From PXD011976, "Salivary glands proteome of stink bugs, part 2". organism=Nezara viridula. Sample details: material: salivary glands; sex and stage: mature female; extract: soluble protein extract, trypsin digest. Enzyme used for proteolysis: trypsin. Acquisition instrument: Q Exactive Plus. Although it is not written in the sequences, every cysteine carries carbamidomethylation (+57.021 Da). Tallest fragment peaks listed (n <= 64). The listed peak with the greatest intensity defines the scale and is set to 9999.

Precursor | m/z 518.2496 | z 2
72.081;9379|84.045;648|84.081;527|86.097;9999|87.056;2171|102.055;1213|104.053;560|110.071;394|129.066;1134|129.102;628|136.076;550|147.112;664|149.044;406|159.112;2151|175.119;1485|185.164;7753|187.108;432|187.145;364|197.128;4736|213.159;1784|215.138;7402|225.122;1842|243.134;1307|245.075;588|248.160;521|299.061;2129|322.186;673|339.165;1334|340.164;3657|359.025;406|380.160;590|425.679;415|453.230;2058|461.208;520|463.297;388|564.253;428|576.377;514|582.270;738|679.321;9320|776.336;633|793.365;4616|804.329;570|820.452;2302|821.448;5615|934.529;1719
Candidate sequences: {"EINPEMFR": "very high, 99%"}
Modified residues: none
Calculated mass: 1034.4855 Da
Precursor error: -0.8 ppm
Matched intensity: 51%
Protein match: thioredoxin-dependent peroxiredoxin (NEZAVI_LOCUS12625, A0A9P0HLF2)
Position in protein: 25-32
Species: Nezara viridula
Measured neutral mass: 1034.485 Da
Stretches of unproven order: E1-I2
Fragment matches: 86.097 is immonium L/I; 679.321 is y_5; 215.138 is a_2; 793.365 is y_6; 340.164 is y_5^2; 87.056 is immonium N; 453.230 is y_3; 225.122 is b_2-H2O; 175.119 is y_1; 339.165 is b_3-H2O; 243.134 is b_2; 102.055 is a_1; 582.270 is y_4; 322.186 is y_2; 84.045 is immonium E-H2O; 776.336 is y_6-NH3; 104.053 is immonium M; 564.253 is y_4-H2O